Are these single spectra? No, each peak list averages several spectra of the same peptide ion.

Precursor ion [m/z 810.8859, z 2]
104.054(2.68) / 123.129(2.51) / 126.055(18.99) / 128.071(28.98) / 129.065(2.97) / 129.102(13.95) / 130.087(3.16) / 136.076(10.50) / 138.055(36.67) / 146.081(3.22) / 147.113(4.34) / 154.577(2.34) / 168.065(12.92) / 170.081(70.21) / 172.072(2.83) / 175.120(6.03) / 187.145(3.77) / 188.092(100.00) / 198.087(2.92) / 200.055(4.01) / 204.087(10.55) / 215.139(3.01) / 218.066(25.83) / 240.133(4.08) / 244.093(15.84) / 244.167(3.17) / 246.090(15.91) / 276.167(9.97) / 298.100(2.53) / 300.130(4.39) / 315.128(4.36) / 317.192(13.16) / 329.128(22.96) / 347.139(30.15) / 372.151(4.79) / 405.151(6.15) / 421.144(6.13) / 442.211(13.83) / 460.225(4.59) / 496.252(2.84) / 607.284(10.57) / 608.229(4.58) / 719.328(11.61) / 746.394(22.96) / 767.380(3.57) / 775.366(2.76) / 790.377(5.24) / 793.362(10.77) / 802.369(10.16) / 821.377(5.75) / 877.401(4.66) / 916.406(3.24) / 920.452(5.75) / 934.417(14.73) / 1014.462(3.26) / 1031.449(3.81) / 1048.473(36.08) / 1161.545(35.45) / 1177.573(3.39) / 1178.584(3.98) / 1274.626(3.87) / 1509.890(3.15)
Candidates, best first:
1) MNTIINGSASEADAAR (confidence 0.99)
PTMs: none
Source protein: Stringent starvation protein A (sspA, P0ACA3)
Protein's organism: Escherichia coli
Residues whose order the peaks leave open: M1-N2, S10-D13
Annotation: {"imm(M)": 104.054, "y1": 175.120, "b2": 246.090, "y3": 317.192, "b3-H2O": 329.128, "b3": 347.139, "b4-H2O": 442.211, "b4": 460.225, "y7": 719.328, "y8": 790.377, "prec-NH3++": 802.369, "y9": 877.401, "y10-H2O": 916.406, "y10": 934.417, "y11-NH3": 1031.449, "y11": 1048.473, "y12": 1161.545, "y13": 1274.626}

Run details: Organism: Escherichia coli. The data were collected using HCD fragmentation.